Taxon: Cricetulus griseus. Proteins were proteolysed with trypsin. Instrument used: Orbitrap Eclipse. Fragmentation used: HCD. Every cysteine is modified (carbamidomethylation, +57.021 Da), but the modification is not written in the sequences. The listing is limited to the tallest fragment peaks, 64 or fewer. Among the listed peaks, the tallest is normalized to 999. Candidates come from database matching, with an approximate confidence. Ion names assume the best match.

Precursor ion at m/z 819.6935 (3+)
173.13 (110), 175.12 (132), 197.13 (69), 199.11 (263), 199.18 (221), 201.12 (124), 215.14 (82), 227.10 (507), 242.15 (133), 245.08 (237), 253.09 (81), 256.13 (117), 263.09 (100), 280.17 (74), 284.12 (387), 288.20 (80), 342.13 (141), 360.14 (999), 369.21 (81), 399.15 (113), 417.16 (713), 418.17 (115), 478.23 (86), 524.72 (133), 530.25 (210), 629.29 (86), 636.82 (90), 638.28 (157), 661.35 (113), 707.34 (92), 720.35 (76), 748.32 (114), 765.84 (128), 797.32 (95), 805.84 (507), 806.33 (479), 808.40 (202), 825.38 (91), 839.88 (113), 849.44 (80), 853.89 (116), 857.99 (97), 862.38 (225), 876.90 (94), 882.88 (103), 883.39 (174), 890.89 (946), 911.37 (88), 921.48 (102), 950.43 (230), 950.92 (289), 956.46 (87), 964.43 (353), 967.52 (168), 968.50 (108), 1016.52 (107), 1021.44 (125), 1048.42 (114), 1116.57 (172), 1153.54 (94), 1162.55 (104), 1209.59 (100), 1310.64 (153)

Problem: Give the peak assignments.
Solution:
360.14: y3
890.89: b15 2+
417.16: y4
805.84: b13 2+
227.10: PE internal
284.12: GPE internal
964.43: b16 2+
199.11: PE-CO internal
245.08: y2-H2O
862.38: b14 2+
530.25: y5
638.28: b10 2+
342.13: y3-H2O
524.72: b8 2+
1048.42: b8
748.32: b12 2+
399.15: y4-H2O
263.09: y2
797.32: b13-NH3 2+
911.37: b7
253.09: HD internal

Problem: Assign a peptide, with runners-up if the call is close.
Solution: YSHDFNFHINYGDLGFLGPED
Assignment confidence: 0.99
Could also be: none in contention

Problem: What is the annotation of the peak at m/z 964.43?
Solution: The ion at m/z 964.43 is b16 2+, corresponding to the first 16 residues (YSHDFNFHINYGDLGF), charge 2+.

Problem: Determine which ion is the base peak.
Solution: The peak at m/z 360.14 is assigned to y3, which represents the last 3 residues (PED), charge 1+.

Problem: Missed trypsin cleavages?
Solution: No missed cleavages.

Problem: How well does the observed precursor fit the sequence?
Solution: A theoretical m/z of 819.6976 puts the error at -5.0 ppm.